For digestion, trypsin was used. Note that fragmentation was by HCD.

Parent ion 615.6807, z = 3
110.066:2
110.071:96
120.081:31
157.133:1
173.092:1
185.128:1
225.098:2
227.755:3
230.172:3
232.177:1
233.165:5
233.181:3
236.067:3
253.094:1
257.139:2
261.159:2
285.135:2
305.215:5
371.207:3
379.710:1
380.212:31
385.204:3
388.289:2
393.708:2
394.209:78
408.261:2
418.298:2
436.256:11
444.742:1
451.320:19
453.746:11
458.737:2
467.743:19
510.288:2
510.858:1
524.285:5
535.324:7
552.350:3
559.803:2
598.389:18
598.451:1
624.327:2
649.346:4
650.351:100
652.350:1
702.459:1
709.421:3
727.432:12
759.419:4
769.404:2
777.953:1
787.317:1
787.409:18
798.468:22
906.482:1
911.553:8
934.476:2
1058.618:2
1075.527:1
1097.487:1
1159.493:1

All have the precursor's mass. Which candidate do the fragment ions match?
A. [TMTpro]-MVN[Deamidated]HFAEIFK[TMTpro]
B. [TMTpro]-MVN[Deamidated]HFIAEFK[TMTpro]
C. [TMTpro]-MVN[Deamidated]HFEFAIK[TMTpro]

[TMTpro]-MVN[Deamidated]HFIAEFK[TMTpro], candidate B.

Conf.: 0.99
Labelled peaks: 110.071 -> immonium H, 120.081 -> immonium F, 157.133 -> int. IA-CO, 185.128 -> int. IA, 225.098 -> int. N[Deamidated]H-CO, 233.165 -> int. FI-CO, 253.094 -> int. N[Deamidated]H, 257.139 -> int. HF-CO, 261.159 -> int. FI, 285.135 -> int. HF, 305.215 -> tag ion, 385.204 -> b4-H2O++, 394.209 -> b4++, 408.261 -> a1, 436.256 -> b1, 451.320 -> y1, 458.737 -> b5-H2O++, 467.743 -> b5++, 524.285 -> b6++, 535.324 -> b2, 559.803 -> b7++, 598.389 -> y2, 624.327 -> b8++, 650.351 -> b3, 709.421 -> y3-H2O, 727.432 -> y3, 759.419 -> a4, 769.404 -> b4-H2O, 787.409 -> b4, 798.468 -> y4, 906.482 -> a5, 911.553 -> y5, 934.476 -> b5, 1058.618 -> y6